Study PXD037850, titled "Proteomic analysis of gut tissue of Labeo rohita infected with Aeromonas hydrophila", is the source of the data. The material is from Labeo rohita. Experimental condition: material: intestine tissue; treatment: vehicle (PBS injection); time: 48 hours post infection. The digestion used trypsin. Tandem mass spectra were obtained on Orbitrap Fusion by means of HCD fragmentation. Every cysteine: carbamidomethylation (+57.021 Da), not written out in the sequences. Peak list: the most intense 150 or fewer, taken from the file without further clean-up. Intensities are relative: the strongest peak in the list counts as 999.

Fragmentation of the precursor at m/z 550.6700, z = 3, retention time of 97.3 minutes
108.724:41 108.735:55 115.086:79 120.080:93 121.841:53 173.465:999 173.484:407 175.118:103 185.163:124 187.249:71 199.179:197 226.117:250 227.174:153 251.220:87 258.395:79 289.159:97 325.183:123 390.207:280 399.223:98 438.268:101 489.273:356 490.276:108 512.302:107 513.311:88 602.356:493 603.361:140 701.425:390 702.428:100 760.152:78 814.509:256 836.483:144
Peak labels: 175.118 = y1, 199.179 = a2, 226.117 = int PQ, 227.174 = b2, 289.159 = y3, 325.183 = int VPQ, 390.207 = y4, 399.223 = int LEGV, 438.268 = int PQVL, 489.273 = y5, 490.276 = y5 13C, 512.302 = b5, 602.356 = y6, 603.361 = y6 13C, 701.425 = y7, 702.428 = y7 13C, 814.509 = y8, 836.483 = b8
Potential peptides:
1. ILEGVPQVLVLVTGGR, 0.99
Modifications: none | Molecular formula: C75H132N20O21 | Monoisotopic mass: 1648.9876 Da | Explained intensity: 61% | Backbone bonds with an ion: 9 of 15 | From protein: Collagen alpha-3(VI) chain-like protein (ROHU_018803, A0A498NB91) | Residues whose order the peaks leave open: E3-V5, P6-V8